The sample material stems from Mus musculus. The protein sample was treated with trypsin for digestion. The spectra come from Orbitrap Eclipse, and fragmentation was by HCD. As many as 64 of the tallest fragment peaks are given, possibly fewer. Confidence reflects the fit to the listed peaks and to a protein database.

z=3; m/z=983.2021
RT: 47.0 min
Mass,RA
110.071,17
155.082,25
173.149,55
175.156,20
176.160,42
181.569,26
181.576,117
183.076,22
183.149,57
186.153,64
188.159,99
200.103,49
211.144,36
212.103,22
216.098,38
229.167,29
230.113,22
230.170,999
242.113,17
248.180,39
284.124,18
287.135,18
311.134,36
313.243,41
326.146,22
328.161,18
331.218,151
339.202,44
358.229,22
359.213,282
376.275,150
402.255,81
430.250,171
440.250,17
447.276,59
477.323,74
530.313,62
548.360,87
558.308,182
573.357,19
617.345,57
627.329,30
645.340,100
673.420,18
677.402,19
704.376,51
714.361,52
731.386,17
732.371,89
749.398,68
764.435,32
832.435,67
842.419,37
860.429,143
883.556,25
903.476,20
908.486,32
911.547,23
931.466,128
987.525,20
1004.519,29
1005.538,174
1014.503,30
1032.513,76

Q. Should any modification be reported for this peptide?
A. Yes, the peptide has a TMT 6/10/11-plex tag on the N-terminus, a TMT 6/10/11-plex tag on K14 and a TMT 6/10/11-plex tag on K22.

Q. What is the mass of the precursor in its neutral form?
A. 2946.584 Da = 3 × (m/z − 1.00728).

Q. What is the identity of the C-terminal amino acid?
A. It is lysine (K).

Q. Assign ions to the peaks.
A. PG internal (155.082), PL-CO internal (183.149), AQ internal (200.103), PL internal (211.144), QT-H2O internal (212.103), QS internal (216.098), QT internal (230.113), cleaved tag (230.170), PGS internal (242.113), AQS internal (287.135), a(1)+ (331.218), y(4)++ (339.202), b(1)+ (359.213), y(1)+ (376.275), a(2)+ (402.255), b(2)+ (430.250), TPLQ internal (440.250), y(2)+ (477.323), a(3)+ (530.313), y(3)+ (548.360), b(3)+ (558.308), TNK(+229.16) internal (573.357), a(4)+ (617.345), b(4)-H2O+ (627.329), b(4)+ (645.340), y(4)+ (677.402), a(5)+ (704.376), b(5)-H2O+ (714.361), b(5)+ (732.371), y(5)+ (764.435), a(6)+ (832.435), b(6)-H2O+ (842.419), b(6)+ (860.429), a(7)+ (903.476), y(7)+ (908.486), PLQTNK(+229.16) internal (911.547), b(7)+ (931.466), y(8)-H2O+ (987.525), a(8)+ (1004.519), y(8)+ (1005.538), b(8)-H2O+ (1014.503), b(8)+ (1032.513)

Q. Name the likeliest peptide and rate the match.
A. (+229.16)-EAQSSQATPLQTNK(+229.16)PGSSEATK(+229.16) - 0.99

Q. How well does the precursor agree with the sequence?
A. m/z calculated: 983.2028. Resulting error: -0.7 ppm.

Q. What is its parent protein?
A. 5'-3' exoribonuclease 1 (Xrn1, P97789), residues 1637 to 1658.

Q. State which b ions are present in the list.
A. b1, b2, b3, b4, b5, b6, b7 and b8.